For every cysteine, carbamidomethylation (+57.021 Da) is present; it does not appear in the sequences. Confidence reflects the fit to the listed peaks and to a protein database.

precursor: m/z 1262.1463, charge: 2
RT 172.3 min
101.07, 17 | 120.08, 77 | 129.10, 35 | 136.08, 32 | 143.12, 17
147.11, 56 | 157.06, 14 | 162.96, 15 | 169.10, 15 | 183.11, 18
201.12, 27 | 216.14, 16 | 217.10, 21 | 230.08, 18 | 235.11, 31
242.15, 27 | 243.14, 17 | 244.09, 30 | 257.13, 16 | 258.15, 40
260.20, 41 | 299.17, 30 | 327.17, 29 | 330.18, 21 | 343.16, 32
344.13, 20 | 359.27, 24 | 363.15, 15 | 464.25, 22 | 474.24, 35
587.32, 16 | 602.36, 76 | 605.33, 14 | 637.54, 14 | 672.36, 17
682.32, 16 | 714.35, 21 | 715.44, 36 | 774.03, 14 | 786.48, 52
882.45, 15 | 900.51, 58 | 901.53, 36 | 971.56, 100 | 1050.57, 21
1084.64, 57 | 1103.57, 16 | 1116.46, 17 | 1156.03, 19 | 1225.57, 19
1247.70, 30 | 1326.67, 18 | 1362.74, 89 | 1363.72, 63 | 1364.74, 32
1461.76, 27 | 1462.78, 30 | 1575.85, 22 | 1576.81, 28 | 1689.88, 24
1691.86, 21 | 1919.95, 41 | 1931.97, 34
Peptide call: FSISGINDNNVDYLANAINEVIK
Estimated probability: 99%
Mods: none
Calculated monoisotopic mass: 2522.2653 Da
Intensity explained: 61%
Bonds covered: 15 of 22
Order taken from the database: F1-S2, I3-I6, N7-D8, N10-V11, N19-E20
Peak annotations: immonium F = 120.08; y1-H2O = 129.10; immonium Y = 136.08; y1 = 147.11; int. SI-H2O = 183.11; int. SI = 201.12; b2-H2O = 217.10; int. ND = 230.08; b2 = 235.11; int. NE = 244.09; int. ANA = 257.13; int. ISG = 258.15; y2 = 260.20; int. LAN = 299.17; b3-H2O = 330.18; int. IND = 343.16; y3 = 359.27; b5-H2O = 474.24; b6-H2O = 587.32; y5 = 602.36; b6 = 605.33; y6 = 715.44; y7 = 786.48; y8 = 900.51; y9 = 971.56; y10 = 1084.64; y11 = 1247.70; y12 = 1362.74; y14 = 1575.85; y15 = 1689.88

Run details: Sampled organism(s): Candida albicans. Recorded for this sample: material: isolated mitochondria; extract: FASP trypsin digest. The protein sample was treated with trypsin for digestion. The instrument in this experiment was LTQ Orbitrap Elite; ions were fragmented by HCD.